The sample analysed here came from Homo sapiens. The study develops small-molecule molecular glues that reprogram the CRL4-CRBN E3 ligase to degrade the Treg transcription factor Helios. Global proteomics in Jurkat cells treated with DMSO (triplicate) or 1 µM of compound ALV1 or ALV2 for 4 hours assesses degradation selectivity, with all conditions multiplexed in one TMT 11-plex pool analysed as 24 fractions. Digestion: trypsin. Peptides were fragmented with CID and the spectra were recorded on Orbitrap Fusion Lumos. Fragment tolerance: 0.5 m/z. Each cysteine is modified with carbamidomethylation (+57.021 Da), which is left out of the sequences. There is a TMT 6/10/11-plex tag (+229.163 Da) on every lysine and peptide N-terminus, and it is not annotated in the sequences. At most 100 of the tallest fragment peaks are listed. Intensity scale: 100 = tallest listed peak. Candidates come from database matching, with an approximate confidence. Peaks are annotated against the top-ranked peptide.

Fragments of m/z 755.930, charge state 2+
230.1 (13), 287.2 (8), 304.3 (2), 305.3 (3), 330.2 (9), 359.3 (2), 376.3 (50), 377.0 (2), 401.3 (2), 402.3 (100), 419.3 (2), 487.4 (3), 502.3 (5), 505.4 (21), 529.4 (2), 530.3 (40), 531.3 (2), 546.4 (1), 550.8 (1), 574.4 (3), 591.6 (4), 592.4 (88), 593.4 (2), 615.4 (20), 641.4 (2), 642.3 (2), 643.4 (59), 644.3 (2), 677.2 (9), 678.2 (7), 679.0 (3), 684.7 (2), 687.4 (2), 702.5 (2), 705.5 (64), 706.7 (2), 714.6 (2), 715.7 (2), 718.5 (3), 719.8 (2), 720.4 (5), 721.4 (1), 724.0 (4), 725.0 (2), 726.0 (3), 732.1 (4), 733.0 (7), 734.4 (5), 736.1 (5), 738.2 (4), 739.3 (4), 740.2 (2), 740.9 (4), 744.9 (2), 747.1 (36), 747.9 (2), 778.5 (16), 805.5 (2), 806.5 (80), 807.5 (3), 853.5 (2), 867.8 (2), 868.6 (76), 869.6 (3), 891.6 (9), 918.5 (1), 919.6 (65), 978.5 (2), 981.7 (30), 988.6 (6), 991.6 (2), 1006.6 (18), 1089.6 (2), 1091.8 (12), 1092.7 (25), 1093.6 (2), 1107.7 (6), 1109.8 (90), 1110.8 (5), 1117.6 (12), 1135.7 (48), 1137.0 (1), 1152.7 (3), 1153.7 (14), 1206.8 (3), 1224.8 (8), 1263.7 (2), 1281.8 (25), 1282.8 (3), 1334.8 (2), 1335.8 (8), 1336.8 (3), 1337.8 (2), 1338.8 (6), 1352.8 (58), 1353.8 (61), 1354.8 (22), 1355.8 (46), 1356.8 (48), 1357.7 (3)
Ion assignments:
  376.3 y1
  505.4 y2
  592.4 y3
  705.5 y4
  868.6 y5
  981.7 y6
  1109.8 y7
  1224.8 y8
  287.2 b1
  402.3 b2
  530.3 b3
  643.4 b4
  806.5 b5
  919.6 b6
  1006.6 b7
  1135.7 b8
  487.4 y2-18
  574.4 y3-18
  1091.8 y7-18
  1092.7 y7-17
  1206.8 y8-18
  988.6 b7-18
  1117.6 b8-18
  502.3 a3
  615.4 a4
  778.5 a5
  891.6 a6
  1107.7 a8
  747.1 prec-18(2+)
  531.3 b3 13C
  593.4 y3 13C
  644.3 b4 13C
  706.7 y4 13C
  807.5 b5 13C
  869.6 y5 13C
  1093.6 y7-17 13C
  1110.8 y7 13C
Peptide: GDQLYISEK
Confidence: 99%
Next best: nothing close
Theoretical neutral mass: 1509.8445 Da | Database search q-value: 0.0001 | Species: Homo sapiens | Observed mass: 1509.845 Da | Order taken from the database: none